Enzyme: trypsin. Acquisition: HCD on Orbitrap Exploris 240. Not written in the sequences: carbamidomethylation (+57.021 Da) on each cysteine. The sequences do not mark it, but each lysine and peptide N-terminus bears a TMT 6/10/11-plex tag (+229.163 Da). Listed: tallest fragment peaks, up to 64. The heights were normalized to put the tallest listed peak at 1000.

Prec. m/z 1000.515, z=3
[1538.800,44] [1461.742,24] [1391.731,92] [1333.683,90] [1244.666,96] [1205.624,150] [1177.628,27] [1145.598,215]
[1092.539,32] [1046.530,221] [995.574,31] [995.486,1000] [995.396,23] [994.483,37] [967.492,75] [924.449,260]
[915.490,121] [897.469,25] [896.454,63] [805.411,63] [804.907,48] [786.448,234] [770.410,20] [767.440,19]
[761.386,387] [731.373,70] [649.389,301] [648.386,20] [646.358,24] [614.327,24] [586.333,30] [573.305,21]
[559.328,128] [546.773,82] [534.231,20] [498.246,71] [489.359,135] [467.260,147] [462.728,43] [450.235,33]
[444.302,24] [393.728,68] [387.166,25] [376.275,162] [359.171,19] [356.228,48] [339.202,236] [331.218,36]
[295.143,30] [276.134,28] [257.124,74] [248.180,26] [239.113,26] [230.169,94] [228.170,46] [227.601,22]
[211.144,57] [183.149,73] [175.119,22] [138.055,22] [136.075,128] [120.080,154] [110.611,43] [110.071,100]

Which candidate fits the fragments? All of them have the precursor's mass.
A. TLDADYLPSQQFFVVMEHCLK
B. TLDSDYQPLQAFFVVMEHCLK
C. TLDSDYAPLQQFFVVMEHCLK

Pick C, TLDSDYAPLQQFFVVMEHCLK. For the b and y ions, the match counts are 18 for A, 20 for B and 23 for C.

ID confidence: 0.99
Assignments: 995.486 = b7; 761.386 = b5; 649.389 = y3; 924.449 = b6; 339.202 = internal-PLQ; 786.448 = y4; 1046.530 = y6; 1145.598 = y7; 376.275 = y1; 120.080 = F immonium; 1205.624 = b9; 467.260 = internal-PLQQ; 489.359 = y2; 136.075 = Y immonium; 559.328 = b3; 915.490 = y5; 110.071 = H immonium; 1244.666 = y8; 230.169 = whole tag; 1391.731 = y9; 1333.683 = b10; 967.492 = a7; 257.124 = internal-QQ; 183.149 = internal-PL-28; 393.728 = y4^2; 896.454 = a6; 211.144 = internal-PL; 1538.800 = y10; 331.218 = b1; 1092.539 = b8; 295.143 = internal-FF; 276.134 = internal-QF; 1177.628 = a9; 1461.742 = b11; 614.327 = y8-17^2; 646.358 = b4; 444.302 = b2; 573.305 = y7^2